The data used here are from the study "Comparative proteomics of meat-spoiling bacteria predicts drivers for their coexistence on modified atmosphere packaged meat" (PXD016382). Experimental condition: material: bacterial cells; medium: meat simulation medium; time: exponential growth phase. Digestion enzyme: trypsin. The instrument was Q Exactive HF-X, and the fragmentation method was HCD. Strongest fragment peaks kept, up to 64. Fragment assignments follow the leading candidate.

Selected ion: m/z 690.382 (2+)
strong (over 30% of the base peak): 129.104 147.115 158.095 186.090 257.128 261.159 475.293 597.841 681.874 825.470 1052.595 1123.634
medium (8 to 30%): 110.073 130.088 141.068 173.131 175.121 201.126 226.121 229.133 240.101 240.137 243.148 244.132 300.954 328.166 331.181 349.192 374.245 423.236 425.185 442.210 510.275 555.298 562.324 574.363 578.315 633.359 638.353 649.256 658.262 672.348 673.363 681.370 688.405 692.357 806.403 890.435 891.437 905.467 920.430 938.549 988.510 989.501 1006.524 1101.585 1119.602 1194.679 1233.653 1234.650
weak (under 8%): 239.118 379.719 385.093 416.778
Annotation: 147.115 y1 +K | 261.159 y2 +N | 374.245 y3 +I | 475.293 y4 +T | 574.363 y5 +V | 688.405 y6 +N | 825.470 y7 +H | 938.549 y8 +L | 1052.595 y9 +N | 1123.634 y10 +A | 562.324 y10++ | 1194.679 y11 +A | 597.841 y11++ | 633.359 y12++ +A | 186.090 b2 +NA | 257.128 b3 +A | 328.166 b4 +A | 442.210 b5 +N | 555.298 b6 +L | 692.357 b7 +H | 806.403 b8 +N | 905.467 b9 +V | 1006.524 b10 +T | 1119.602 b11 +I | 1233.653 b12 +N | 129.104 y1-H2O | 130.088 y1-NH3 | 243.148 y2-H2O | 244.132 y2-NH3 | 239.118 b3-H2O | 240.101 b3-NH3 | 425.185 b5-NH3 | 988.510 b10-H2O | 989.501 b10-NH3 | 1101.585 b11-H2O | 158.095 a2 | 229.133 a3 | 681.370 p-H2O++ | 681.874 p-NH3++ | 173.131 internal-VT-CO | 201.126 internal-VT | 110.073 imm. H | 1234.650 b12 isotope
Match: NAAANLHNVTINK
P(correct): 99%
Calculated monoisotopic mass: 1378.7317 Da
Share of listed intensity explained: 81%
Bond coverage: 12 of 12
Protein match: DUF4097 family beta strand repeat protein (C122C_0856, A0A9Q3SYB7)
Residues: 187-199
Neutral mass: 1378.749 Da